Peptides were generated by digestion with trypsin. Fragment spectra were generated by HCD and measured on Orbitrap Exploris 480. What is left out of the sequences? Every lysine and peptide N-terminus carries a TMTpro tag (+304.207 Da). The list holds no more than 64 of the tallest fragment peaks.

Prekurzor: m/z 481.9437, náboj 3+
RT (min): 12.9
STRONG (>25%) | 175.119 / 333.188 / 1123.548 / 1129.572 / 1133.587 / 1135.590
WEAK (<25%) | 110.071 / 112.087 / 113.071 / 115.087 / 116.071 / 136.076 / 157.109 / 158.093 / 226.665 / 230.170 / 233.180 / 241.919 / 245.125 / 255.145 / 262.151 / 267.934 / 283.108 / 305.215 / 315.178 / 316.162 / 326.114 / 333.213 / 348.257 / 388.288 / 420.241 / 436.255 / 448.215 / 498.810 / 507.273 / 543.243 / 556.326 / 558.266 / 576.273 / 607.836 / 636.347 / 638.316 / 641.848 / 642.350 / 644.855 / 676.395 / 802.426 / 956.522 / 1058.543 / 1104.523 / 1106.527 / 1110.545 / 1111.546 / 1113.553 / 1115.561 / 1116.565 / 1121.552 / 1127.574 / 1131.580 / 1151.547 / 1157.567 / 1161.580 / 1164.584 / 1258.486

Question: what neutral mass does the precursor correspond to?
Evaluating 3 × (m/z − 1.00728) gives 1442.809 Da.

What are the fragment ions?
y1+ +R 175.119; y2+ +S 262.151; y3+ +A 333.188; y4+ +D 448.215; y5+ +Q 576.273; b1+ +M 436.255; b3++ +KQ 498.810; b4++ +D 556.326; y1-H2O+ 157.109; y1-NH3+ 158.093; y2-NH3+ 245.125; y3-H2O+ 315.178; y3-NH3+ 316.162; y5-H2O+ 558.266; internal KQD 676.395; immonium R-NH3 112.087; tag ion 305.215

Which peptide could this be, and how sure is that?
MKQDASR
How sure: 99%
Also possible: nothing close

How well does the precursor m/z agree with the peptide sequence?
Calculated m/z 481.9460 implies an error of -4.7 ppm.